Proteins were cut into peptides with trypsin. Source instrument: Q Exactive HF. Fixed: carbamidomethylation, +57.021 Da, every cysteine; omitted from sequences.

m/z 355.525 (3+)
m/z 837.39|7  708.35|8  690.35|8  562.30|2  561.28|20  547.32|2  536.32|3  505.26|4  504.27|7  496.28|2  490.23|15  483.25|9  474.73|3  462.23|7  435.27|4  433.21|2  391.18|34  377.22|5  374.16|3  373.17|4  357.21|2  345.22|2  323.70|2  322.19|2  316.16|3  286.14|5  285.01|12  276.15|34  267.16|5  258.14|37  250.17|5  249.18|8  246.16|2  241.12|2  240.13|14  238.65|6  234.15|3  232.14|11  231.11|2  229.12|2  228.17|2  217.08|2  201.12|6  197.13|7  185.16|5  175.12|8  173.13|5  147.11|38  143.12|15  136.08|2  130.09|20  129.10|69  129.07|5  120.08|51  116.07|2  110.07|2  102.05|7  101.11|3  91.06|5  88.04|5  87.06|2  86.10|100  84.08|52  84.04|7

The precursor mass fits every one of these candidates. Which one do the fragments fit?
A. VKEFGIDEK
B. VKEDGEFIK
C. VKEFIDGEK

Option A: VKEFGIDEK. Ion matches (b and y): 10 for A, 7 for B and 8 for C.

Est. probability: 99%
Peak assignments:
y1	147.11
y2	276.15
y3	391.18
y4	504.27
y5	561.28
y6	708.35
y7	837.39
y8²⁺	483.25
b2	228.17
b3	357.21
y1-H2O	129.10
y1-NH3	130.09
y2-H2O	258.14
y3-H2O	373.17
y3-NH3	374.16
y6-H2O	690.35
y8-NH3²⁺	474.73
int(ID-CO)	201.12
int(ID)	229.12
int(GID)	286.14
int(FGID)	433.21
int(KEFG)	462.23
immonium E-H2O	84.04
immonium K-NH3	84.08
immonium L/I	86.10
immonium D	88.04
immonium K	101.11
immonium E	102.05
immonium F	120.08